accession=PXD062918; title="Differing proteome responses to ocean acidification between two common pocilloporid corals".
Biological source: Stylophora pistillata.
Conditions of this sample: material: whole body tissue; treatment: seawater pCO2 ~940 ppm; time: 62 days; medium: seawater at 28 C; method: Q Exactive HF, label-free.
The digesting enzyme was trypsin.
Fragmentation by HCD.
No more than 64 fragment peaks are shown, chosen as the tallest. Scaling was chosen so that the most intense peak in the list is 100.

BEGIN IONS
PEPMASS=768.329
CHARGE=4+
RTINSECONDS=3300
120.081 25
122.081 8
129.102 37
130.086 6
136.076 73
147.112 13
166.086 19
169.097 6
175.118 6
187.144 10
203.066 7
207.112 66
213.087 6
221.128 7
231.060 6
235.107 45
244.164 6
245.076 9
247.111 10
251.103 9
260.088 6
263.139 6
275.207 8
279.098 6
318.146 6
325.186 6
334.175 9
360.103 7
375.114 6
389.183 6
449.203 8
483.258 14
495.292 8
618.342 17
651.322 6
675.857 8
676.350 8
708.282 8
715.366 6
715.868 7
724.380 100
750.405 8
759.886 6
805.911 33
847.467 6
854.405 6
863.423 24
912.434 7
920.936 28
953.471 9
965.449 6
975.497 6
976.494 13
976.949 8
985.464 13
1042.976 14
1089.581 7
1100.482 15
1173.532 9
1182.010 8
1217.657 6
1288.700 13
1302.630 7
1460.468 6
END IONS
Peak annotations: 147.112 y1 | 275.207 y2 | 495.292 y4 | 618.342 y10 2+ | 675.857 y11 2+ | 724.380 y12 2+ | 483.258 y12 3+ | 805.911 y13 2+ | 863.423 y14 2+ | 920.936 y15 2+ | 985.464 y16 2+ | 1042.976 y17 2+ | 1100.482 y18 2+ | 1182.010 y19 2+ | 235.107 b2 | 334.175 b3 | 449.203 b4 | 708.282 b7 | 129.102 y1-H2O | 130.086 y1-NH3 | 1217.657 y10-H2O | 715.366 y12-H2O 2+ | 715.868 y12-NH3 2+ | 912.434 y15-NH3 2+ | 976.949 y16-NH3 2+ | 207.112 a2 | 203.066 internal DS | 213.087 internal PD | 231.060 internal DD | 245.076 internal DE | 251.103 internal DY-CO | 260.088 internal DSG | 279.098 internal DY | 360.103 internal DDE | 375.114 internal DSGD | 120.081 Imm-F | 136.076 Imm-Y
Top candidate: SFVDSGDYDDEDDYPDLNDRLEGYKK (prob. 99%)
Modified residues: none; Cleavages seen: 16 of 25; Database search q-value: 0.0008; Protein: Allograft inflammatory factor 1 (AIF1, A0A2B4SZJ4); Position in protein: 29-54; Order not fixed by the main ion series: S1-F2, S5-D7, L17-E22, G23-Y24